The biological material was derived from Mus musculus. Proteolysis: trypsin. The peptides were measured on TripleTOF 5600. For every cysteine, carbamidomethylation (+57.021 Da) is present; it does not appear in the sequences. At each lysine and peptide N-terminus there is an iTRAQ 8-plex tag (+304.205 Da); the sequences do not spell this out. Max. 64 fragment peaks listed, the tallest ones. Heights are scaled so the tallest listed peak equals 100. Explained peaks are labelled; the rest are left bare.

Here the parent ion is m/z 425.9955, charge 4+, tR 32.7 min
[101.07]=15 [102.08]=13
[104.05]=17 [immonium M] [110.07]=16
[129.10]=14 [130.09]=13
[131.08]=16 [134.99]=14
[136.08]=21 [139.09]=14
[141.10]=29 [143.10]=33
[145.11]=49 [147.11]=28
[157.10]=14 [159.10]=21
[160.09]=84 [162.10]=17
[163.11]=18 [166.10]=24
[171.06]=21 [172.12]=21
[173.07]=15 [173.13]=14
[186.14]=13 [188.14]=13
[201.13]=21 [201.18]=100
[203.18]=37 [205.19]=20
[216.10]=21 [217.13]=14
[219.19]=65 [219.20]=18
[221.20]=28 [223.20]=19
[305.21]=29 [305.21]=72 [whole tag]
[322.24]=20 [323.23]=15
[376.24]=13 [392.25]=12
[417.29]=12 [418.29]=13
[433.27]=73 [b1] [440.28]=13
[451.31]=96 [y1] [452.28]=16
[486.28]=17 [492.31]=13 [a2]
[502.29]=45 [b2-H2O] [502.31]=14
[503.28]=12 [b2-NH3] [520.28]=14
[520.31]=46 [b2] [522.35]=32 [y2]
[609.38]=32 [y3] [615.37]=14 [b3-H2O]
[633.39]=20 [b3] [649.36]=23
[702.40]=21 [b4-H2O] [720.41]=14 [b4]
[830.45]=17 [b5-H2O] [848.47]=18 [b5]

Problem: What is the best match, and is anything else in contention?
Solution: QSLSQMLSAK 99%

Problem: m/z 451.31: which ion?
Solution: m/z 451.31 is y1: the last residue (K), charge 1+.

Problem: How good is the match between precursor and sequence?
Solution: We calculate m/z 426.0011, so the error is -13.1 ppm.